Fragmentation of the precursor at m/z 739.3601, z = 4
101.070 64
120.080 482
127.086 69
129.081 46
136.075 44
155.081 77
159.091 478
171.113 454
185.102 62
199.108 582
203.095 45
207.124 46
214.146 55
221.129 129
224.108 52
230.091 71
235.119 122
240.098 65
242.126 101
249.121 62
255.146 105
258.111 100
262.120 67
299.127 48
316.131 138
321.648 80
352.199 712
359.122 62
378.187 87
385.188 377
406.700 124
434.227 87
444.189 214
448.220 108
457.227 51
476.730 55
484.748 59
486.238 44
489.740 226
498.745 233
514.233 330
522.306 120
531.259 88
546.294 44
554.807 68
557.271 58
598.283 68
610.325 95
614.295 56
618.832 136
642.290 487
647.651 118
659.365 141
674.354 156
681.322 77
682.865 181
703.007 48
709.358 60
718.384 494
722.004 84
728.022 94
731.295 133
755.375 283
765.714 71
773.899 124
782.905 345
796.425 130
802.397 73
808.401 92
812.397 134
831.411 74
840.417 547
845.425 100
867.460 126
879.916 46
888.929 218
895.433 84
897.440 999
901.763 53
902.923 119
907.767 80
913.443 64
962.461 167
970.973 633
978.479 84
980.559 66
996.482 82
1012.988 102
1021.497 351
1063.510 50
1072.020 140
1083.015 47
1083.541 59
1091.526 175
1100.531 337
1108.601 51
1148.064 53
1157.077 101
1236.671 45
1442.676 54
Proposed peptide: (+26.02)-TAWEQLGTTFNDEAQQQLAHHGLPHV
Confidence: 80%
Observed mass: 2953.411 Da
Marked peaks: 897.44 = y16(2+) | 352.20 = y3 | 970.97 = y17(2+) | 199.11 = b2 | 840.42 = y15(2+) | 718.38 = y13(2+) | 642.29 = b5 | 120.08 = Imm-F | 159.09 = Imm-W | 171.11 = a2 | 385.19 = b3 | 1021.50 = y18(2+) | 782.91 = y14(2+) | 1100.53 = y20(2+) | 514.23 = b4 | 755.38 = b6 | 888.93 = y16-17(2+) | 444.19 = int WEQ | 682.87 = y12(2+) | 1091.53 = y20-18(2+) | 962.46 = y17-17(2+) | 674.35 = y12-17(2+) | 659.37 = y6 | 1072.02 = y19(2+) | 316.13 = int WE | 618.83 = y11(2+) | 812.40 = b7 | 796.43 = y7 | 867.46 = y8 | 773.90 = y14-18(2+) | 235.12 = int PH | 522.31 = y5 | 647.65 = y17(3+) | 255.15 = y2 | 1012.99 = y18-17(2+) | 1157.08 = y21(2+) | 258.11 = int EQ | 610.33 = y11-17(2+) | 895.43 = b8-18 | 996.48 = b9-18 | 831.41 = y15-18(2+) | 554.81 = y10(2+) | 262.12 = int FN | 240.10 = int EQ-18 | 101.07 = Imm-Q | 913.44 = b8 | 359.12 = int NDE | 557.27 = int WEQL | 614.30 = a5 | 1148.06 = y21-18(2+) | 1108.60 = y10 | 1063.51 = y19-17(2+) | 207.12 = int PH-28 | 1236.67 = y11 | 546.29 = y10-17(2+) | 486.24 = a4

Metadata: The sample analysed here came from Heligmosomoides polygyrus bakeri. Protein cleavage by trypsin. What were the spectra measured on? LTQ Orbitrap Elite.